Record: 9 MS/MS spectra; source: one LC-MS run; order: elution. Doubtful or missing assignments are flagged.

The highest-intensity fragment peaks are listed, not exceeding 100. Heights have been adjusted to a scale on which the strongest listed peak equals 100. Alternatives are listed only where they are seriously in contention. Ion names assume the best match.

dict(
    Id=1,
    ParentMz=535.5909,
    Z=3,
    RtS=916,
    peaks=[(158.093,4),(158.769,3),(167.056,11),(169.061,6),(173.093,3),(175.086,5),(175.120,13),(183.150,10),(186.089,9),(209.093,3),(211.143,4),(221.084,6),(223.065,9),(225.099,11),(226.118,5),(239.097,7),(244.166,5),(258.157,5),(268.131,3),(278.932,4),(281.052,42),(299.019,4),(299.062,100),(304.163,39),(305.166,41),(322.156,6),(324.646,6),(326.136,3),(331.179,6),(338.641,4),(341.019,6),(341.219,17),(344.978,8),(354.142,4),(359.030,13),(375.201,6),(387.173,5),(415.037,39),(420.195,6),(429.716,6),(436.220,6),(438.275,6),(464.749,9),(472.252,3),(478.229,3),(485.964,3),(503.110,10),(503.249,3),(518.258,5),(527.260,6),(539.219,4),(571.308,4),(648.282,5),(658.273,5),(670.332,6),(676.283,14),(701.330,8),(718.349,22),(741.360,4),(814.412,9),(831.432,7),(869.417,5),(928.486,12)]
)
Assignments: y3+ +NNK (375.201), y4+ +Q (503.249), y6+ +SQ (718.349), y7+ +L (831.432), y8+ +P (928.486), y8++ (464.749), b2+ +AN (186.089), b5+ +EHS (539.219), b6+ +H (676.283), b6++ (338.641), b7++ +P (387.173), y6-NH3+ (701.330), y7-NH3+ (814.412), b2-NH3+ (169.061), b6-H2O+ (658.273), b9-H2O++ (478.229), a2+ (158.093), a6+ (648.282), internal EHS (354.142)
Shortlist:
#1 ANEHSHPLSQQNNK as its M+1 isotope | 99%
Explained intensity: 22%
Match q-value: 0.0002
Species: Bombyx mori
Stretches of unproven order: A1-N2, E3-S5, S9-Q10, N12-K14

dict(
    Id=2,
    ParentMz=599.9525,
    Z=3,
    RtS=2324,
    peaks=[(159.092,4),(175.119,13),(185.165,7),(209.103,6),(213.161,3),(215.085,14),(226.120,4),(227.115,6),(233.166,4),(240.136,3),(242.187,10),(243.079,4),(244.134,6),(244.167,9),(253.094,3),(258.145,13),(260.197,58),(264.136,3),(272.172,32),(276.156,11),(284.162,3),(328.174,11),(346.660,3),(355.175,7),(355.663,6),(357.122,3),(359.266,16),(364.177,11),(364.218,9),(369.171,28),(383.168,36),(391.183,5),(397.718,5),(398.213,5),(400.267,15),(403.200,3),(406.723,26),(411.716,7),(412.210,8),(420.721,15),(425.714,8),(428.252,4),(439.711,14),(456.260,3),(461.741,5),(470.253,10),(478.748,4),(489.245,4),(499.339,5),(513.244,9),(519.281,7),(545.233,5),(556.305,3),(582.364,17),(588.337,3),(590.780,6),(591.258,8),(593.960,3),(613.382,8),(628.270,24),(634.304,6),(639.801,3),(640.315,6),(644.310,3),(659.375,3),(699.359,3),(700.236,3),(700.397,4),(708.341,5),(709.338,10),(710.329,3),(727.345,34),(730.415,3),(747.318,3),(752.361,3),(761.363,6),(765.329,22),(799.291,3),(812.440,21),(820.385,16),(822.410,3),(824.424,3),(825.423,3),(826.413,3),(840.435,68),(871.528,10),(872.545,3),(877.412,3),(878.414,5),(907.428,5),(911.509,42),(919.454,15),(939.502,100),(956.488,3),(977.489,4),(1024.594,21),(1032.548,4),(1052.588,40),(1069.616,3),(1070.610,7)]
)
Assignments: y2+ +EK (276.156), y3+ +D (391.183), y4+ +K (519.281), y5+ +D (634.304), y6+ +W (820.385), y7+ +V (919.454), y8+ +L (1032.548), b4+ (398.213), b5+ +D (513.244), b6+ +D (628.270), b7+ +H (765.329), b7++ (383.168), b8+ +L (878.414), b8++ (439.711), b9+ +V (977.489), b9++ (489.245), b11++ +WD (639.801), b13++ +KD (761.363), y2-H2O+ (258.145), b2-NH3+ (227.115), b7-H2O+ (747.318), b13-H2O++ (752.361), internal WDKD (545.233), Imm-W (159.092)
Shortlist:
#1 SRPGDDHLVWDKDEK as its M+1 isotope | 90%
Explained intensity: 21%
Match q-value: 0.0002
Species: Bombyx mori
Stretches of unproven order: S1-G4, E14-K15

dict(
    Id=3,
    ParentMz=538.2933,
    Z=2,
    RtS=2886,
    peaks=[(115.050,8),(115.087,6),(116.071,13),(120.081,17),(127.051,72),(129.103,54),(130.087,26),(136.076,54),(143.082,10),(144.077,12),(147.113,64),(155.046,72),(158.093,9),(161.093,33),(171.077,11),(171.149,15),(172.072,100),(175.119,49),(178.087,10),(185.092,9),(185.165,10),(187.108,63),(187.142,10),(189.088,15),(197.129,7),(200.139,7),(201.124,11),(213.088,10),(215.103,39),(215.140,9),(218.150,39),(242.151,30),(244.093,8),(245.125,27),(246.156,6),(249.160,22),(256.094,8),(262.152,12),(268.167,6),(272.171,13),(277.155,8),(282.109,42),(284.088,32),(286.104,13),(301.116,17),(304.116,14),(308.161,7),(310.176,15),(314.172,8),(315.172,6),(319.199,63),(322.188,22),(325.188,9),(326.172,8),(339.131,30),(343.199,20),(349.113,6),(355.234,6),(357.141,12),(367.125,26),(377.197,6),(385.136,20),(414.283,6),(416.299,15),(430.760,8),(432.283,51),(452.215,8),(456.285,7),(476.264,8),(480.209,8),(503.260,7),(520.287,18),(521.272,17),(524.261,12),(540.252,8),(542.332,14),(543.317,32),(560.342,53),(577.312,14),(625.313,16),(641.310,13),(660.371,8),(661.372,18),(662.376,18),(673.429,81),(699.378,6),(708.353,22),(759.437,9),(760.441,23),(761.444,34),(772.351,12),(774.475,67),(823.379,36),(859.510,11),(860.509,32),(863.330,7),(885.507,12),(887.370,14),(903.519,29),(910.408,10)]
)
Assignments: y1+ +K (147.113), y2+ +A (218.150), y3+ +T (319.199), y4+ +L (432.283), y5+ +Q (560.342), y6+ +L (673.429), y7+ +T (774.475), y8+ +E (903.519), b2+ +GN (172.072), b3+ +E (301.116), y1-H2O+ (129.103), y1-NH3+ (130.087), y2-H2O+ (200.139), y2-NH3+ (201.124), y5-H2O+ (542.332), y5-NH3+ (543.317), y8-H2O+ (885.507), b2-NH3+ (155.046), b3-NH3+ (284.088), b4-NH3+ (385.136), a2+ (144.077), internal TLQ-H2O (325.188), internal TLQ (343.199), internal LQL (355.234), internal TLQL (456.285)
Shortlist:
#1 GNETLQLTAK as its M+1 isotope | 99%
Explained intensity: 42%
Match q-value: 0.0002
Species: Bombyx mori
Stretches of unproven order: G1-N2

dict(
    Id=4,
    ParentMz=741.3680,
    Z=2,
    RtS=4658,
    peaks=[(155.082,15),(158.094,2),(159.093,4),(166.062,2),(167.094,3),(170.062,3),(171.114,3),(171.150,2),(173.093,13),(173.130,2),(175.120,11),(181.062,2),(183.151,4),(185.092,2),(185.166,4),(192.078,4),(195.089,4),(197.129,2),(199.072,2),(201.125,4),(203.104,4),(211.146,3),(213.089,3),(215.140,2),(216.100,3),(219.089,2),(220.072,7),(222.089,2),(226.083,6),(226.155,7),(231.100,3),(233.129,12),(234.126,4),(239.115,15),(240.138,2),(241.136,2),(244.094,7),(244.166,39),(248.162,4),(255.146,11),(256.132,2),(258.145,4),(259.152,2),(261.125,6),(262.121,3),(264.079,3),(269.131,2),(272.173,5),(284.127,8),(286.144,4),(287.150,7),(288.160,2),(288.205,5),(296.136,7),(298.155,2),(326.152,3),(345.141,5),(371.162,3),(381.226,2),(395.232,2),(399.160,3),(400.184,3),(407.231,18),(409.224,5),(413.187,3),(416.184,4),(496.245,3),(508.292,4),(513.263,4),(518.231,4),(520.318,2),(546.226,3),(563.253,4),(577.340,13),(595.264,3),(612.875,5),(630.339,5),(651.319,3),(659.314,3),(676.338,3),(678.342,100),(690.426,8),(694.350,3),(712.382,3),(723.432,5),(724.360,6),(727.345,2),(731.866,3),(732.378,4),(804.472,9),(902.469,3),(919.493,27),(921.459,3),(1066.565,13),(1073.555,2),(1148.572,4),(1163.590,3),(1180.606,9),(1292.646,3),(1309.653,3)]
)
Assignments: y2+ +PK (244.166), y3+ +Y (407.231), y4+ +L (520.318), y5+ +G (577.340), y6+ +I (690.426), y7+ +N (804.472), y8+ +N[Deamidated] (919.493), y9+ +F (1066.565), y10+ +N (1180.606), y11+ +E (1309.653), b2+ +AT (173.093), b4+ +EN (416.184), b5+ +F (563.253), y2-H2O+ (226.155), y8-NH3+ (902.469), y10-NH3+ (1163.590), y11-NH3+ (1292.646), b2-H2O+ (155.082), b3-H2O+ (284.127), b4-NH3+ (399.160), b5-NH3+ (546.226), prec-H2O++ (732.378), internal TEN (345.141), internal N[Deamidated]NIG (400.184)
Shortlist:
#1 ATENFN[Deamidated]NIGLYPK | 95%
Error: +1.1 ppm
Explained intensity: 35%
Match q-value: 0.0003
Species: Bombyx mori
Stretches of unproven order: A1-T2, P12-K13

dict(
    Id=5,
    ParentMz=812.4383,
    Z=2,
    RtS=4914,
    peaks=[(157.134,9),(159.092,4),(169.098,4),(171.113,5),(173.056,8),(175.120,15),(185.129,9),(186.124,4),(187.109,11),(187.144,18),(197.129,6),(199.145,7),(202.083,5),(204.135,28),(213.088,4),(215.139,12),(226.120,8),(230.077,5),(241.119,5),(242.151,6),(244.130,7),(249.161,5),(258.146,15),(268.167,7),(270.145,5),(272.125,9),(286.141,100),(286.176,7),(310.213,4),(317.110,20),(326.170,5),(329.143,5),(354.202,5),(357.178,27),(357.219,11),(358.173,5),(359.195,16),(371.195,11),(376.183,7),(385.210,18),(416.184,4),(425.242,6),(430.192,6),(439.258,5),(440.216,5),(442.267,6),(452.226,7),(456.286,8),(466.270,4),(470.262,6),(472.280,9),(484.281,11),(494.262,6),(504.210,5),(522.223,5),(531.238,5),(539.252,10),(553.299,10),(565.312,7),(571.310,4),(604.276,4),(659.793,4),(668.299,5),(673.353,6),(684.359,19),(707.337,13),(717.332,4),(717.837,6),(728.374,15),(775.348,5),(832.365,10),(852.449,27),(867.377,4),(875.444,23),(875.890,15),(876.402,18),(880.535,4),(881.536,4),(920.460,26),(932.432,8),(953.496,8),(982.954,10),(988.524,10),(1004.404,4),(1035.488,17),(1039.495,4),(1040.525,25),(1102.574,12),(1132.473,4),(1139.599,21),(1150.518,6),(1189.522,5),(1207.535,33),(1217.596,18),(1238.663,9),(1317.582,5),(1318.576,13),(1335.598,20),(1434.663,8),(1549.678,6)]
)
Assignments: y3+ +PDK (359.195), y4+ +L (472.280), y6+ +PD (684.359), y8+ +PA (852.449), y9+ +T (953.496), y10+ +S (1040.525), y11+ +V (1139.599), y12+ +V (1238.663), b2+ +LG (171.113), b3+ +D (286.141), b4+ +V (385.210), b5+ +V (484.281), y2-H2O+ (244.130), b5-H2O+ (466.270), a3+ (258.146), a5+ (456.286), internal VVS-H2O (268.167), internal TPA (270.145), internal GDV (272.125), internal VVS (286.176), internal PDL (326.170), internal STPA (357.178), internal GDVV (371.195), internal PAPDL (494.262)
Shortlist:
#1 LGDVVVSTPAPDLPDK as its M+1 isotope | 99%
Explained intensity: 36%
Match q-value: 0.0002
Stretches of unproven order: L1-G2, P9-A10, P11-D12, P14-K16

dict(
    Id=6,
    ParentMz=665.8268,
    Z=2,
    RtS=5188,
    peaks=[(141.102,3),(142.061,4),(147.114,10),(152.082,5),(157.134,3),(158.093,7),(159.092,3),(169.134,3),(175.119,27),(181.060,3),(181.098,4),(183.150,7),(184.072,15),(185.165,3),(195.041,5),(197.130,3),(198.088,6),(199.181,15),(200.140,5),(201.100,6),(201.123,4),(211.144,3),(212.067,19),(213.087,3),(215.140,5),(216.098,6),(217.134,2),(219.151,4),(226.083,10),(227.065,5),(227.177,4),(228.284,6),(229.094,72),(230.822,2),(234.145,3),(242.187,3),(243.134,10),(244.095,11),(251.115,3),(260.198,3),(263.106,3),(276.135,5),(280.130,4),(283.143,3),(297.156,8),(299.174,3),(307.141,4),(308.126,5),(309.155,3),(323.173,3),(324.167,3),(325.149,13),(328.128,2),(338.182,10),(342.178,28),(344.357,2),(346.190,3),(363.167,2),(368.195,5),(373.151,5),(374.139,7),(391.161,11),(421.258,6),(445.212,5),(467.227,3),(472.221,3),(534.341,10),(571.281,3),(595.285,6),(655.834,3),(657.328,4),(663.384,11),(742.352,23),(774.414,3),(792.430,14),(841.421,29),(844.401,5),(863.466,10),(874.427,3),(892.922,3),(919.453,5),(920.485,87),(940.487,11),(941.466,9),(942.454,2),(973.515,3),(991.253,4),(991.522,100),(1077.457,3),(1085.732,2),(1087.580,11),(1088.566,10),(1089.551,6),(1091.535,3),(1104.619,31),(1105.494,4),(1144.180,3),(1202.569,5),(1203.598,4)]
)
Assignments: y1+ +R (175.119), y2+ +Y (338.182), y3+ +E (467.227), y4+ +Q (595.285), y5+ +F (742.352), y6+ +V (841.421), y7+ +V (940.487), b2+ +QD (244.095), b3+ +F (391.161), y1-NH3+ (158.093), b2-H2O+ (226.083), b2-NH3+ (227.065), b3-H2O+ (373.151), b3-NH3+ (374.139), b4-H2O+ (472.221), b5-H2O+ (571.281), a2+ (216.098), a3+ (363.167)
Shortlist:
#1 QDFVVFQEYR | 99%
Error: +2.8 ppm
Explained intensity: 20%
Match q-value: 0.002
Species: Bombyx mori
Stretches of unproven order: Q1-D2

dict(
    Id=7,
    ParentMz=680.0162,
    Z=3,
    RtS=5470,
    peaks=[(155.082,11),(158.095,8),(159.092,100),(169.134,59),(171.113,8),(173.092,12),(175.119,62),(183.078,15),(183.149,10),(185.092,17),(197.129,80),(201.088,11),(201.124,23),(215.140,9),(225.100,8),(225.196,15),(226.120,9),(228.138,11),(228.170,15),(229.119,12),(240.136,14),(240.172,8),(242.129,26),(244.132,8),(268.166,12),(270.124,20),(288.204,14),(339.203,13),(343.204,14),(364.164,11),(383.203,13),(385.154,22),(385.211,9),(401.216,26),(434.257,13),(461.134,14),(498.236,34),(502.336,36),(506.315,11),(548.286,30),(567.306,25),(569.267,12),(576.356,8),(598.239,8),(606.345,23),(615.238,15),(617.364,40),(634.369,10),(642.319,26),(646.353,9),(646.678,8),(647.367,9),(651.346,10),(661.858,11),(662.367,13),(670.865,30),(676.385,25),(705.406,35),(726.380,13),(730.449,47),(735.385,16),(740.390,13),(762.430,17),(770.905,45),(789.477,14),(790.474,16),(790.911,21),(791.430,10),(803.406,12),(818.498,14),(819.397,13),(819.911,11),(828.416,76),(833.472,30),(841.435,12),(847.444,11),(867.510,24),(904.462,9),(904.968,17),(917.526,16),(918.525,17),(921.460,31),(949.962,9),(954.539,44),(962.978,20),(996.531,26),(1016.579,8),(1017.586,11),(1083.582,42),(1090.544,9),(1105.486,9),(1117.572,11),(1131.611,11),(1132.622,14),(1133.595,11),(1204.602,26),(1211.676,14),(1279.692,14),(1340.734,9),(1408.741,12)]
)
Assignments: y1+ +R (175.119), y2+ +L (288.204), y4+ +TL (502.336), y5+ +D (617.364), y6+ +L (730.449), y7+ +H (867.510), y7++ (434.257), y8+ +S (954.539), y9+ +E (1083.582), y10+ +K (1211.676), y10++ (606.345), y11++ +E (670.865), y12++ +E (735.385), y13++ +A (770.905), y14++ +D (828.416), y15++ +W (921.460), y16++ +G (949.962), b2+ +[Delta:H(2)C(2)]-LG (197.129), b4+ +WD (498.236), b5+ +A (569.267), y1-NH3+ (158.095), y11-H2O++ (661.858), y12-H2O++ (726.380), y14-NH3++ (819.911), a2+ (169.134), internal AE-CO (173.092), internal AE-H2O (183.078), internal AE (201.088), internal LD-CO (201.124), internal TL (215.140), internal SH (225.100), internal LD (229.119), Imm-W (159.092)
Shortlist:
#1 [Delta:H(2)C(2)]-LGWDAEEKESHLDTLLR | 85%
Error: +4.9 ppm
Explained intensity: 50%
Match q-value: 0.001
Species: Bombyx mori
Stretches of unproven order: T14-L15

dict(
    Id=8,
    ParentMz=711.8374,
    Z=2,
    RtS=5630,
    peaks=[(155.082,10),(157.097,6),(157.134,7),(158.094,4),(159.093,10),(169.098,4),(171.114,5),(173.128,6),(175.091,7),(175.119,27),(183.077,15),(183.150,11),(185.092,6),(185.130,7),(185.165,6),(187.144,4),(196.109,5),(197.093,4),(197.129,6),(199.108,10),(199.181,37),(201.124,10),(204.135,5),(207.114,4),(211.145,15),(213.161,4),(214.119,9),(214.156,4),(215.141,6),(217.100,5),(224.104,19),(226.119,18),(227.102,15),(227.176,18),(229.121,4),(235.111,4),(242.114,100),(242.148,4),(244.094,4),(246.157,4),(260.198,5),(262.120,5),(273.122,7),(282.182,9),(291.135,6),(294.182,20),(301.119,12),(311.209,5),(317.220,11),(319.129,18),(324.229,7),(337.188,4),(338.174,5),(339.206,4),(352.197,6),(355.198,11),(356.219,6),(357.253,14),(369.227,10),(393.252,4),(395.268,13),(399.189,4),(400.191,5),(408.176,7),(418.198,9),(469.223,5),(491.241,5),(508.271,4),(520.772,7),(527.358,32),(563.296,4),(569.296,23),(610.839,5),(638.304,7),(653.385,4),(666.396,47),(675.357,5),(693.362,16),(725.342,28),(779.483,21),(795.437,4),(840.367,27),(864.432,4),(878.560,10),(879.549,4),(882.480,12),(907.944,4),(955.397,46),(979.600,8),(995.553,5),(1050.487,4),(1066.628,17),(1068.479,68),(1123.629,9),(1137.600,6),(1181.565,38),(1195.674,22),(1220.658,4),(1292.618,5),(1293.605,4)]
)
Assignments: y1+ +R (175.119), y2+ +A (246.157), y4+ +NM (491.241), y5+ +F (638.304), y6+ +S (725.342), y7+ +D (840.367), y8+ +D (955.397), y9+ +L (1068.479), y10+ +I (1181.565), b2+ +[Acetyl]-AQ (242.114), b3+ +I (355.198), y1-NH3+ (158.094), b2-H2O+ (224.104), b3-H2O+ (337.188), b3-NH3+ (338.174), a2+ (214.119)
Shortlist:
#1 [Acetyl]-AQILDDSFNMAR | 55%

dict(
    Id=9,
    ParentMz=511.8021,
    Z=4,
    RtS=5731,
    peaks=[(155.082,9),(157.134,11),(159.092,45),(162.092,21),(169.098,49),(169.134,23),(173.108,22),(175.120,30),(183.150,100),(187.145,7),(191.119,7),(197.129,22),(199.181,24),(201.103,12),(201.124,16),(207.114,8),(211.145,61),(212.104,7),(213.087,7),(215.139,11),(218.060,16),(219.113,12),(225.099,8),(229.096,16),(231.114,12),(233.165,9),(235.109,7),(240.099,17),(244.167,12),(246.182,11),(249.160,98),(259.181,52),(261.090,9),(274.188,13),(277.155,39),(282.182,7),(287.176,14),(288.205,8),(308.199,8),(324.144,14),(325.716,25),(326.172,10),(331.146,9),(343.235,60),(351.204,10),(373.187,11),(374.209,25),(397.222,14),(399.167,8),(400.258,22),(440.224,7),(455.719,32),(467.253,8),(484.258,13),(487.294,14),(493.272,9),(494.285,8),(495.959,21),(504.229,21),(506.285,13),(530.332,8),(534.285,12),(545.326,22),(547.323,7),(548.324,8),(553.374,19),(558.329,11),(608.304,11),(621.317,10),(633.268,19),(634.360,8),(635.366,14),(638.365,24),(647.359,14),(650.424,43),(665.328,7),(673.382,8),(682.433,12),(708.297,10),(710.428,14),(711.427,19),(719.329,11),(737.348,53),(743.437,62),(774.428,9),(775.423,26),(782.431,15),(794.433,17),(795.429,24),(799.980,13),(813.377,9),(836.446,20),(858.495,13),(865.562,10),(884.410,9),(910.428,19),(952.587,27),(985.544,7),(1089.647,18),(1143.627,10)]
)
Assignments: y2+ +VK (246.182), y3+ +P (343.235), y5+ +PL (553.374), y6+ +P (650.424), y6++ (325.716), y8+ +SK (865.562), y9+ +S (952.587), y10+ +H (1089.647), y10++ (545.326), y11++ +W (638.365), y13++ +PL (743.437), y13+++ (495.959), y14++ +L (799.980), b2+ +AP (169.098), b3+ +I (282.182), b5+ +YL (558.329), b14++ (794.433), a5+ (530.332), internal PPL (308.199), internal PIY (374.209), internal PLW (397.222), internal HSSK (440.224), internal PIYL (487.294), internal PLWH (534.285), internal PLWHS (621.317), Imm-W (159.092)
Shortlist:
#1 APIYLPLWHSSKPPLPVK as its M+1 isotope | 99%
Explained intensity: 31%
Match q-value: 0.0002
Species: Bombyx mori
Stretches of unproven order: A1-P2, P6-L7, S11-K12, V17-K18

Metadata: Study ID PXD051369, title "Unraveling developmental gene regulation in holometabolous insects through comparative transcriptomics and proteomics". Material from Bombyx mori was analysed. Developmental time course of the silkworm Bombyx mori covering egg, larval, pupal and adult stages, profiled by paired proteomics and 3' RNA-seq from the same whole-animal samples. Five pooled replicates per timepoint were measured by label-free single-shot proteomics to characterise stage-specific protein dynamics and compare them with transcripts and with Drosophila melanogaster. Recorded for this sample: material: whole animal; time: pupa, day 3 post-pupation; stage: pupa. Proteins were digested with trypsin. Fragmentation by HCD; spectra measured on Orbitrap Exploris 480.